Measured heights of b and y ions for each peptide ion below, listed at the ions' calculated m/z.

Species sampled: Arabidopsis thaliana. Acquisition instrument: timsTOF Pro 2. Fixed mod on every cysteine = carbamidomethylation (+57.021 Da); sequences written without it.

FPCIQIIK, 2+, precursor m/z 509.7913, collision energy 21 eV
- [872.470, 11] "b7"
- [871.507, 38] "y7"
- [774.454, 100] "y6"
- [759.386, 90] "b6"
- [614.424, 67] "y5"
- [501.340, 86] "y4"

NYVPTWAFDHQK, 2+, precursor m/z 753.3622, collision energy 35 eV
- [1228.611, 26] "y10"
- [1129.542, 15] "y9"
- [931.442, 28] "y7"
- [745.363, 23] "y6"
- [674.326, 42] "y5"
- [474.235, 17] "b4"
- [412.230, 23] "y3"
- [377.182, 100] "b3"
- [278.114, 51] "b2"

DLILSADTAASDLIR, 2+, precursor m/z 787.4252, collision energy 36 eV
- [1232.648, 50] "y12"
- [1119.564, 90] "y11"
- [1032.532, 92] "y10"
- [961.495, 100] "y9"
- [603.346, 70] "y5"

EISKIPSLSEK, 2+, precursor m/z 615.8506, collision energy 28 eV
- [988.567, 57] "y9"
- [955.546, 88] "b9"
- [901.535, 61] "y8"
- [868.514, 100] "b8"
- [773.440, 40] "y7"
- [660.356, 83] "y6"
- [571.345, 50] "b5"
- [363.187, 58] "y3"

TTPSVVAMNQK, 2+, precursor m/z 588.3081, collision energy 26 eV
- [973.514, 47] "y9"
- [876.461, 74] "y8"
- [789.429, 67] "y7"
- [690.360, 100] "y6"
- [591.292, 69] "y5"
- [387.187, 61] "b4"

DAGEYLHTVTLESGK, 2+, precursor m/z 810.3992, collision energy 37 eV
- [1200.589, 20] "b11"
- [1087.505, 100] "b10"
- [1084.600, 83] "y10"
- [986.458, 87] "b9"
- [971.516, 70] "y9"
- [834.457, 45] "y8"
- [786.342, 43] "b7"
- [533.293, 89] "y5"

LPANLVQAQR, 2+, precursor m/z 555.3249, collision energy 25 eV
- [996.559, 52] "y9"
- [899.506, 68] "y8"
- [828.469, 100] "y7"
- [736.435, 60] "b7"
- [714.426, 54] "y6"
- [608.377, 35] "b6"
- [601.342, 65] "y5"
- [509.308, 62] "b5"
- [502.273, 40] "y4"
- [303.178, 63] "y2"
- [282.181, 37] "b3"

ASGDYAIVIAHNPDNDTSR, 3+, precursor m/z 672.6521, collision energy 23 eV
- [972.956, 61] "y18^2"
- [929.440, 75] "y17^2"
- [918.391, 9] "y8"
- [900.929, 66] "y16^2"
- [843.416, 59] "y15^2"
- [804.348, 55] "y7"
- [777.378, 43] "b8"
- [761.884, 85] "y14^2"
- [726.365, 100] "y13^2"
- [669.823, 96] "y12^2"
- [606.804, 82] "b12^2"
- [565.225, 60] "b6"
- [331.125, 93] "b4"

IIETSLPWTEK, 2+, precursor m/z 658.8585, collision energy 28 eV
- [1203.626, 67] "y10"
- [1090.542, 81] "y9"
- [961.499, 100] "y8"
- [860.451, 42] "y7"
- [773.419, 38] "y6"
- [660.335, 78] "y5"
- [356.218, 98] "b3"

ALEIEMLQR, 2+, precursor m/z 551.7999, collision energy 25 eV
- [918.471, 50] "y7"
- [789.429, 33] "y6"
- [687.338, 46] "b6"
- [676.345, 100] "y5"
- [547.302, 38] "y4"
- [314.171, 74] "b3"

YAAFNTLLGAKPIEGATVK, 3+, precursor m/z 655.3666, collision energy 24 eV
- [901.015, 100] "y18^2"
- [894.472, 32] "b8"
- [865.496, 80] "y17^2"
- [814.467, 56] "y8"
- [699.422, 92] "y14^2"
- [648.898, 46] "y13^2"
- [306.145, 69] "b3"

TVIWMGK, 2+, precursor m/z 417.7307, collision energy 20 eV
- [733.407, 41] "y6"
- [634.338, 100] "y5"
- [521.254, 82] "y4"
- [500.287, 65] "b4"
- [335.175, 55] "y3"
- [201.123, 56] "b2"

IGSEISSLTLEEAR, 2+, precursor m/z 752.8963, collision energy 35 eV
- [1334.680, 36] "y12"
- [1247.648, 35] "y11"
- [1118.605, 53] "y10"
- [1005.521, 96] "y9"
- [918.489, 89] "y8"
- [831.457, 74] "y7"
- [787.420, 64] "b8"
- [718.373, 63] "y6"
- [617.325, 50] "y5"
- [504.241, 11] "y4"
- [500.271, 100] "b5"
- [387.187, 96] "b4"
- [375.199, 86] "y3"

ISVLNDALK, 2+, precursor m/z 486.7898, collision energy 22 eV
- [859.488, 94] "y8"
- [772.456, 100] "y7"
- [673.388, 65] "y6"
- [560.304, 82] "y5"
- [331.234, 70] "y3"